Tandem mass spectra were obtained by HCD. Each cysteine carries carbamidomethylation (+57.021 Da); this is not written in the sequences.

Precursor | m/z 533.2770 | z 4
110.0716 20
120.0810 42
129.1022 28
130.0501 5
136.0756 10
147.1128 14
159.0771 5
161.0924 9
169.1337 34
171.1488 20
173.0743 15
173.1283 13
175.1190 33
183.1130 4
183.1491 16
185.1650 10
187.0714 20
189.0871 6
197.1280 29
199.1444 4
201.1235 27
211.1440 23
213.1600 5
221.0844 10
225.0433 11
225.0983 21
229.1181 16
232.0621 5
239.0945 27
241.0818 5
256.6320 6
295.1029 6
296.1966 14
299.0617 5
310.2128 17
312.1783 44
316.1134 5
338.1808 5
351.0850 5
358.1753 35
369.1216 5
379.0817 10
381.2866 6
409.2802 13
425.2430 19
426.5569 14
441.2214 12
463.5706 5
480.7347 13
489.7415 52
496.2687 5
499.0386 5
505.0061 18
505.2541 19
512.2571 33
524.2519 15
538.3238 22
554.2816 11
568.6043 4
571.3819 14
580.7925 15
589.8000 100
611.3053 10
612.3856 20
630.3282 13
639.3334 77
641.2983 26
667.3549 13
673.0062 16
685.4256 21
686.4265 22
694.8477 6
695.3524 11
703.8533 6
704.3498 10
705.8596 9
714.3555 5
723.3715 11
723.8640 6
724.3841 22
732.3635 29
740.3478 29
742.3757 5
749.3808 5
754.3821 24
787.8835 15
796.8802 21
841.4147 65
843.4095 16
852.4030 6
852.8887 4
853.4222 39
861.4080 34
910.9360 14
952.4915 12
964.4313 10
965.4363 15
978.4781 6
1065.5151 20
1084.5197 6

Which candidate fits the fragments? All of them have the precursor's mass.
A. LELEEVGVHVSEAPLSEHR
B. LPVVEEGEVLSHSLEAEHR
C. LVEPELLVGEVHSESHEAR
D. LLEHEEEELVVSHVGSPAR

Final answer: B, LPVVEEGEVLSHSLEAEHR.

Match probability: 99%
Peak labels:
110.0716  immonium H
159.0771  EG-28 internal
169.1337  PV-28 internal
171.1488  VV-28 internal
173.1283  LS-28 internal
175.1190  y1
183.1130  LS-18 internal
183.1491  a2
185.1650  VL-28 internal
187.0714  EG internal
197.1280  PV internal
199.1444  VV internal
201.1235  LS internal
211.1440  b2
213.1600  VL internal
225.0983  SH internal
229.1181  VE internal
256.6320  y4(2+)
296.1966  PVV internal
310.2128  b3
312.1783  y2
316.1134  EEG internal
338.1808  LSH internal
381.2866  a4
409.2802  b4
426.5569  y11(3+)
441.2214  y3
480.7347  y8-18(2+)
489.7415  y8(2+)
505.0061  y18(4+)
505.2541  y18(4+) isotope
512.2571  y4
524.2519  y9-18(2+)
538.3238  b5
554.2816  PVVEE internal
580.7925  y10-18(2+)
589.8000  y10(2+)
611.3053  PVVEEG internal
630.3282  y11-18(2+)
639.3334  y11(2+)
641.2983  y5
673.0062  y18(3+)
694.8477  y12-18(2+)
703.8533  y12(2+)
704.3498  y12(2+) isotope
724.3841  b7
732.3635  y13(2+)
754.3821  y6
787.8835  y14-18(2+)
796.8802  y14(2+)
841.4147  y7
852.4030  y15-18(2+)
852.8887  y15-17(2+)
853.4222  b8
861.4080  y15(2+)
910.9360  y16(2+)
952.4915  b9
978.4781  y8
1065.5151  y9